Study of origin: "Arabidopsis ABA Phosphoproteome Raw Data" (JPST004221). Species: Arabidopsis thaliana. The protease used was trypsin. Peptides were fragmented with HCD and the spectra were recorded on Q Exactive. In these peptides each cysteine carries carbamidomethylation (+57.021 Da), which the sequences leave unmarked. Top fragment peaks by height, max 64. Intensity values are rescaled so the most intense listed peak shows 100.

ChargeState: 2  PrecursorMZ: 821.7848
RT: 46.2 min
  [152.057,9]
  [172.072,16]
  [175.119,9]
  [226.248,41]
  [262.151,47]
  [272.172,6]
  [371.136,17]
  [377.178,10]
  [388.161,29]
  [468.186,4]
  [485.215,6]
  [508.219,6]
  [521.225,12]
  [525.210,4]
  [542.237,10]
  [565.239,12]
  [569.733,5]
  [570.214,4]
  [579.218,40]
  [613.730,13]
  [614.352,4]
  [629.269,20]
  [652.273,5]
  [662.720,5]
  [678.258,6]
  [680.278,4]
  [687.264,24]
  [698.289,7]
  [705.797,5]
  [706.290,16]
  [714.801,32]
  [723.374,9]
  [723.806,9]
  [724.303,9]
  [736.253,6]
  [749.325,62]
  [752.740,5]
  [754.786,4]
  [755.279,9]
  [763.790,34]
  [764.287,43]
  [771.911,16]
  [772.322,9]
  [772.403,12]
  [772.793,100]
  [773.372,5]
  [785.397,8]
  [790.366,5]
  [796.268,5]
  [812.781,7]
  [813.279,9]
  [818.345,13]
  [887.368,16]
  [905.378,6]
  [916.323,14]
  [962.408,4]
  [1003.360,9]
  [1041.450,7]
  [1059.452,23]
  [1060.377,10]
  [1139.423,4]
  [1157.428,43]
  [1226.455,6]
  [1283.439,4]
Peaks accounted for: 175.119 = y1 | 262.151 = y2 | 377.178 = y3 | 508.219 = y4 | 565.239 = y5 | 652.273 = y6 | 749.325 = y7 | 916.323 = y8 | 1003.360 = y9 | 1060.377 = y10 | 1157.428 = y11 | 579.218 = y11(2+) | 662.720 = y12(2+) | 736.253 = y13(2+) | 172.072 = b2 | 818.345 = y8-H3PO4 | 905.378 = y9-H3PO4 | 962.408 = y10-H3PO4 | 1059.452 = y11-H3PO4 | 1139.423 = y11-H2O | 570.214 = y11-H2O(2+) | 1226.455 = y12-H3PO4 | 613.730 = y12-H3PO4(2+) | 687.264 = y13-H3PO4(2+) | 388.161 = b4-H3PO4 | 485.215 = b5-H3PO4 | 542.237 = b6-H3PO4 | 629.269 = b7-H3PO4 | 796.268 = b8-H3PO4 | 1283.439 = b13-H3PO4 | 772.793 = precursor-H3PO4(2+) | 812.781 = precursor-H2O(2+) | 813.279 = precursor-H2O(2+) 13C
Shortlist:
1. GNFS[+79.9663]PGSS[+79.9663]PSGMDSR, probability 99%
PTMs: phosphorylation on S4 and phosphorylation on S8; Formula: C59H93N19O30P2S; Precursor mass error: +1.1 ppm; Matched intensity: 61%; Observed mass: 1641.555 Da; Residues whose order the peaks leave open: G1-N2